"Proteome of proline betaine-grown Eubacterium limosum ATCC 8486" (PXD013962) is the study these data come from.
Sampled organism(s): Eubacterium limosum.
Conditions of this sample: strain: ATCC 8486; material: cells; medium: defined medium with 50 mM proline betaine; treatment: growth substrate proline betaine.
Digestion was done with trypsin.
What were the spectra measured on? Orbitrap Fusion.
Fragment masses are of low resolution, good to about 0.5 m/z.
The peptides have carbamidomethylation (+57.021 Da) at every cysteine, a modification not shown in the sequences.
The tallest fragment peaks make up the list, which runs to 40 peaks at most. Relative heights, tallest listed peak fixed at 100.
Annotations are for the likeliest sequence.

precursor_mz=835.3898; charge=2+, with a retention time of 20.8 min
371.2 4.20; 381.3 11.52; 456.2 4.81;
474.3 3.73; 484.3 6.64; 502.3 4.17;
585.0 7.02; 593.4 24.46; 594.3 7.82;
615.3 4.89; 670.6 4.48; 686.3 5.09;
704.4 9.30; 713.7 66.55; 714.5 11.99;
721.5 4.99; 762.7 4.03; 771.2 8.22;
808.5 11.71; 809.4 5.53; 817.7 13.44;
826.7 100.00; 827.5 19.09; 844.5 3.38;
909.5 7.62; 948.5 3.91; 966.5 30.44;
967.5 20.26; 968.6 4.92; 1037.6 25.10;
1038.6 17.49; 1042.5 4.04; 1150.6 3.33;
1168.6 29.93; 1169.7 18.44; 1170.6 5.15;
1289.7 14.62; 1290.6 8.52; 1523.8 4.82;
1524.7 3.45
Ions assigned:
* 381.3 = y3
* 593.4 = y5
* 721.5 = y6
* 808.5 = y7
* 909.5 = y8
* 966.5 = y9
* 1037.6 = y10
* 1168.6 = y11
* 585.0 = y11^2+
* 713.7 = y14^2+
* 771.2 = y15^2+
* 502.3 = b5
* 1289.7 = b13
* 948.5 = y9-18
* 1150.6 = y11-18
* 371.2 = b4-18
* 484.3 = b5-18
* 615.3 = b6-18
* 686.3 = b7-18
* 844.5 = b9-18
* 474.3 = a5
* 704.4 = b7 or y6-17
* 826.7 = precursor-18^2+
* 594.3 = y5 13C
* 809.4 = y7 13C
* 967.5 = y9 13C
* 1038.6 = y10 13C
* 1169.7 = y11 13C
* 1290.6 = b13 13C
Sequences that fit:
* EDSGIMAGTSKPDYAK: confident, 99%
PTMs: none
Bonds covered: 10 of 15
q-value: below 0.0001
Measured neutral mass: 1668.765 Da
Order taken from the database: S3-I5, P12-D13, Y14-K16